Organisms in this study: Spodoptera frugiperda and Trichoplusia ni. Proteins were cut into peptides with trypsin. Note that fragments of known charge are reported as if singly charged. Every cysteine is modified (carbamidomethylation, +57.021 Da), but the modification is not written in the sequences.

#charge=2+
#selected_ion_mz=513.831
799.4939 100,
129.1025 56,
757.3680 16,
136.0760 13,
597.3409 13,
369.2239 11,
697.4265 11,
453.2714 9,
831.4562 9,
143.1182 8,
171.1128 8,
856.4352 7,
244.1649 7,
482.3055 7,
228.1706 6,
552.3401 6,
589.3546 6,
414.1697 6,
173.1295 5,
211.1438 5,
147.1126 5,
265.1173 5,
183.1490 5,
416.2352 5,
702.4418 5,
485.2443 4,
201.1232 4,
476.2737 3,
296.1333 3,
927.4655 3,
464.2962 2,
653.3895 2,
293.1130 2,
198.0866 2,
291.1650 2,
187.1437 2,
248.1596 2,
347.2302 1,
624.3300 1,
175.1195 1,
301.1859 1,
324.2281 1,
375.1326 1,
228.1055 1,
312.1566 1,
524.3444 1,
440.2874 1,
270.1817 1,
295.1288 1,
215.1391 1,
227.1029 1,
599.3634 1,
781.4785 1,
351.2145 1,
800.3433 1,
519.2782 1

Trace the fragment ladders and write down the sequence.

A precursor at m/z 513.831 with charge 2+ means a neutral mass of 1025.647 Da.

The y ions, taken from the C-terminus, build up from water plus a proton (19.018):
y1 147.1126: +128.0948 = K
y2 248.1596: +101.0470 = T
y3 347.2302: +99.0706 = V
y4 476.2737: +129.0435 = E
y5 589.3546: +113.0809 = L/I
y6 702.4418: +113.0872 = L/I
y7 799.4939: +97.0521 = P
From the end of the y ladder to the whole peptide (MH+): 227.16 = perhaps K + V (order unknown)

These singly charged ions give only part of the sequence: <gap 227.16>PLLEVTK. L = Leu or Ile.

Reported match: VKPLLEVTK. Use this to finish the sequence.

227.16 = VK (calculated 227.163)
Its calculated mass is 1025.648 Da, and the precursor gives 1025.647.

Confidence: almost certain
Matched peaks: {"799.4939": "y7", "129.1025": "y1-H2O", "453.2714": "internal-PLLE", "228.1706": "b2", "552.3401": "internal-PLLEV", "589.3546": "y5", "211.1438": "b2-NH3", "147.1126": "y1", "702.4418": "y6", "476.2737": "y4", "464.2962": "y8++", "653.3895": "internal-PLLEVT", "248.1596": "y2", "347.2302": "y3", "324.2281": "internal-PLL", "781.4785": "y7-H2O"}